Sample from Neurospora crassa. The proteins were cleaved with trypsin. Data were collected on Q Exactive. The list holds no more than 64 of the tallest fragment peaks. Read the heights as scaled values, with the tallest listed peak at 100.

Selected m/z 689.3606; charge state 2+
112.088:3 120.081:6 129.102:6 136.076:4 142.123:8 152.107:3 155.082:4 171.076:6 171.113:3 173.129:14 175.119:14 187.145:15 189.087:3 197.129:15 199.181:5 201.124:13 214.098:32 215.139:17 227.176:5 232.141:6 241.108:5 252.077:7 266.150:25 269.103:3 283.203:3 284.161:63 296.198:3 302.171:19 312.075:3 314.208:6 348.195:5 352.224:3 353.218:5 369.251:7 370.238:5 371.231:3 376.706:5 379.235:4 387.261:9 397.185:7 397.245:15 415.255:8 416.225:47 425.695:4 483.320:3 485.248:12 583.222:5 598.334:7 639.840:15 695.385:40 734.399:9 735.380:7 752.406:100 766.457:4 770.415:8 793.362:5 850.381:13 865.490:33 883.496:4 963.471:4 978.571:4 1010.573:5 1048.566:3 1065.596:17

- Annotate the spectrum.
  175.119: y1 +R; 232.141: y2 +G; 416.225: y4 +PS; 583.222: y5 +S[Phospho]; 793.362: y7 +PL; 397.185: y7++; 850.381: y8 +G; 425.695: y8++; 963.471: y9 +L; 215.139: b2 +LT; 302.171: b3 +S; 415.255: b4 +L; 485.248: y5-H3PO4; 598.334: y6-H3PO4; 695.385: y7-H3PO4; 348.195: y7-H3PO4++; 752.406: y8-H3PO4; 376.706: y8-H3PO4++; 865.490: y9-H3PO4; 978.571: y10-H3PO4; 1065.596: y11-H3PO4; 197.129: b2-H2O; 284.161: b3-H2O; 397.245: b4-H2O; 187.145: a2; 387.261: a4; 155.082: int. GP; 171.076: int. TS-H2O; 171.113: int. LG; 173.129: int. SL-CO; 189.087: int. TS; 199.181: int. LL-CO; 201.124: int. SL; 227.176: int. LL; 296.198: int. SLL-H2O; 314.208: int. SLL; 371.231: int. SLLG; 112.088: imm R-NH3

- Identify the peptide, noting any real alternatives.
  LTSLLGPLS[Phospho]PSGR (high)

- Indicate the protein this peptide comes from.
  Heat-shock transcription factor-1 (hsf-1, Q7SBY0), residues 641 to 653.